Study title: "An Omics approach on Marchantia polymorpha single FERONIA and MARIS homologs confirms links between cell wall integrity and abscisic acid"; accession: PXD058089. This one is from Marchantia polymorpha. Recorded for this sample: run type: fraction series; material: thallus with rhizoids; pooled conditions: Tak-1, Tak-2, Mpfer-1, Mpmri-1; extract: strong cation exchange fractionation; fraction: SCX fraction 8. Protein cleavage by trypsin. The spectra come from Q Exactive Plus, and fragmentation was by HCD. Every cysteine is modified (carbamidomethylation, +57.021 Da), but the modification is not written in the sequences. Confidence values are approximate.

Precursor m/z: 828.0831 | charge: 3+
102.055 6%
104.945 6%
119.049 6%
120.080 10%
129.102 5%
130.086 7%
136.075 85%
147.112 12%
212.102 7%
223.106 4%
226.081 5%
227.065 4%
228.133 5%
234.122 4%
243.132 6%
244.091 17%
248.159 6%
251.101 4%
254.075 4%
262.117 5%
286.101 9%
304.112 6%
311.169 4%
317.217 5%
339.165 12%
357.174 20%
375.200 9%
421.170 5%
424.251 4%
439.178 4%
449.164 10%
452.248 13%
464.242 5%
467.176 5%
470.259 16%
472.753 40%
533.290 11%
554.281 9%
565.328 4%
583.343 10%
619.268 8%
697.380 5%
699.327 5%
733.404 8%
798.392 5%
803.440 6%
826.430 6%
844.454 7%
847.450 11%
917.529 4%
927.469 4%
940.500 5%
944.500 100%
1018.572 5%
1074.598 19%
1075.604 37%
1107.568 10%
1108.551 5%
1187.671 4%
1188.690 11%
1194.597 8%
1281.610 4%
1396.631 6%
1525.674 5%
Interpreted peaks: y9 944.500 | immonium Y 136.075 | y9^2+ 472.753 | b3 357.174 | b2 244.091 | b4 470.259 | b4-H2O 452.248 | y1 147.112 | b3-H2O 339.165 | y5 533.290 | y8 847.450 | b5 583.343 | immonium F 120.080 | y10 1107.568 | internal-INF 375.200 | y10^2+ 554.281 | y7 733.404 | y11 1194.597 | b7 844.454 | y1-NH3 130.086 | internal-PN 212.102 | internal-LE 243.132 | a1 102.055 | b6 697.380 | y1-H2O 129.102 | y3 317.217 | internal-NL 228.133 | b2-H2O 226.081 | internal-NF 262.117 | y9-NH3^2+ 464.242 | b8-NH3 940.500 | internal-SY-CO 223.106 | internal-NF-CO 234.122 | b5-H2O 565.328 | b2-NH3 227.065 | y9-NH3 927.469 | internal-SY 251.101
Candidate: ENLLINFLEDSSYPNSLSEAVK - confident
Modifications: none | Elemental formula: C110H172N26O39 | Calculated mass: 2481.2275 Da | Mass error: -0.0 ppm | Matched intensity: 71% | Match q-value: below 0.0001 | Neutral mass: 2481.227 Da | Order not shown by the fragments: E1-N2, L8-S11, S16-L17, S18-E19, A20-V21